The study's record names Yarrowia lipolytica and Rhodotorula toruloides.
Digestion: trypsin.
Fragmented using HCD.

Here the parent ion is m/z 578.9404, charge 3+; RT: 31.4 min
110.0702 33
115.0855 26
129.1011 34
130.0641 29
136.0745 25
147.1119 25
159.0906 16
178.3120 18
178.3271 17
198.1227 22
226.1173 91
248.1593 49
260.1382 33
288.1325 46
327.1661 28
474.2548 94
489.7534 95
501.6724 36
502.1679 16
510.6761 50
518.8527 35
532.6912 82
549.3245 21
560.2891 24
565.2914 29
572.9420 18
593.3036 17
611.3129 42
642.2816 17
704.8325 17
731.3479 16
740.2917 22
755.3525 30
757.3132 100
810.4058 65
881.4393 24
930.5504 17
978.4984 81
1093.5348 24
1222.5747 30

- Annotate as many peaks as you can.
  147.1119 → y1
248.1593 → y2
474.2548 → y4
611.3129 → y5
810.4058 → y7
881.4393 → y8
978.4984 → y9
489.7534 → y9^2
1093.5348 → y10
1222.5747 → y11
704.8325 → y12^2
755.3525 → y13^2
226.1173 → b2
327.1661 → b3
642.2816 → b5
757.3132 → b6
129.1011 → y1-H2O
593.3036 → y5-H2O
740.2917 → b6-NH3
198.1227 → a2
572.9420 → precursor-H2O^3
260.1382 → internal-TW-CO
288.1325 → internal-TW
110.0702 → immonium H
159.0906 → immonium W

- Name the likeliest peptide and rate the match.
  PQTWEDPAAQHPETK (confident)

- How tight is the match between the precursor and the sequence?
  Theoretical m/z = 578.9409, thus error = -0.9 ppm.